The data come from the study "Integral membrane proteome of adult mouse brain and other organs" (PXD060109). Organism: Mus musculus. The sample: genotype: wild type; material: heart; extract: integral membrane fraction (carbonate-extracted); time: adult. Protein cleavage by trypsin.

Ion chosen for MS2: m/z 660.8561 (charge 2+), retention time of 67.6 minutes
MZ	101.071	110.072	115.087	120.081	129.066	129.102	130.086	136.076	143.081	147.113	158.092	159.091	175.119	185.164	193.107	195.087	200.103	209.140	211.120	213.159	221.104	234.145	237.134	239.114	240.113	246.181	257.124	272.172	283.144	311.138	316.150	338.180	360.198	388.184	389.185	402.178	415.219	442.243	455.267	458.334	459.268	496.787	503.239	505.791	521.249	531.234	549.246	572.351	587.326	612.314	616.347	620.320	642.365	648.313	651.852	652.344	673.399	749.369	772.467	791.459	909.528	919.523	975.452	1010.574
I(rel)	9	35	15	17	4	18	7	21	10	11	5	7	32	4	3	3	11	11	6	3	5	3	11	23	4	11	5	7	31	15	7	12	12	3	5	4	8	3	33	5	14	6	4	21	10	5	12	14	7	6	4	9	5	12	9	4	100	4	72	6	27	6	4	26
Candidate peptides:
#1 FYTHVTIVGQR (very strong)
Modified residues: none; Cleavages seen: 9 of 10; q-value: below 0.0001; Source protein: Large neutral amino acids transporter small subunit 3 (Slc43a1, Q8BSM7); Protein positions: 250-260; Protein's organism: Mus musculus; Neutral mass: 1319.698 Da
Labelled peaks:
175.119 y1
360.198 y3
459.268 y4
572.351 y5
673.399 y6
772.467 y7
909.528 y8
455.267 y8^2+
1010.574 y9
505.791 y9^2+
587.326 y10^2+
311.138 b2
549.246 b4
648.313 b5
749.369 b6
158.092 y1-NH3
442.243 y4-NH3
496.787 y9-H2O^2+
531.234 b4-H2O
283.144 a2
521.249 a4
620.320 a5
651.852 prec-H2O^2+
652.344 prec-NH3^2+
185.164 internal IV-CO
209.140 internal HV-CO
211.120 internal TH-CO
213.159 internal IV
221.104 internal TH-H2O
237.134 internal HV
239.114 internal TH
338.180 internal THV
402.178 internal YTH
101.071 Imm-Q
110.072 Imm-H
120.081 Imm-F
136.076 Imm-Y